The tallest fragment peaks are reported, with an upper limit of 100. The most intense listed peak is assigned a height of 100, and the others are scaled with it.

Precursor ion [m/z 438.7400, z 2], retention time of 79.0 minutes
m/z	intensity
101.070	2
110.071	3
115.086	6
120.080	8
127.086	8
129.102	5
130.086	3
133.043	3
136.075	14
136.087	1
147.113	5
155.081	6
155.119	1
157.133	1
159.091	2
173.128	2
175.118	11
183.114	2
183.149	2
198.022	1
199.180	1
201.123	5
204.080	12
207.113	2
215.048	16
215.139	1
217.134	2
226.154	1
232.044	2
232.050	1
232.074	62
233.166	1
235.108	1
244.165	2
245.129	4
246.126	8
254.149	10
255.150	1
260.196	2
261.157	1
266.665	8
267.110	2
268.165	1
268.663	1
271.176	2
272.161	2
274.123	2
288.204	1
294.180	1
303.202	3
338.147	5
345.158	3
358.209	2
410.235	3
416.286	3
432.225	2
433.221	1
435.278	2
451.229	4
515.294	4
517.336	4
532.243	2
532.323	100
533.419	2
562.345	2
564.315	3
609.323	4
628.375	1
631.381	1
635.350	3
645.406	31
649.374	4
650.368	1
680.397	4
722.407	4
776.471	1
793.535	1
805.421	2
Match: AC(cam)IPFLR - 98%
Modifications: carbamidomethylation on C2; Chemical formula: C40H65N11O9S; Theoretical neutral mass: 875.4687 Da; Precursor mass error: -3.8 ppm; Explained intensity: 59%; Cleavages seen: 4 of 6; Stretches of unproven order: A1-C2, P4-F5
Assignments: 120.080 = immonium F, 133.043 = immonium C(cam), 175.118 = y1+, 204.080 = a2+, 217.134 = internal PF-CO, 232.074 = b2+, 233.166 = internal FL-CO, 245.129 = internal PF, 246.126 = internal C(cam)I-CO, 261.157 = internal FL, 266.665 = y4++, 271.176 = y2-NH3+, 274.123 = internal C(cam)I, 288.204 = y2+, 345.158 = b3+, 358.209 = internal IPF, 515.294 = y4-NH3+, 532.323 = y4+, 628.375 = y5-NH3+, 645.406 = y5+

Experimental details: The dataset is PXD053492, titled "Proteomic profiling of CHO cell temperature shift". Sample source (organism): Cricetulus griseus. Conditions of this sample: strain: CHO-K1 (monoclonal antibody producing); material: cells; medium: SFM-II; treatment: temperature shift to 31 °C. The proteins underwent trypsin digestion. Peptides were fragmented with HCD and the spectra were recorded on Orbitrap Eclipse.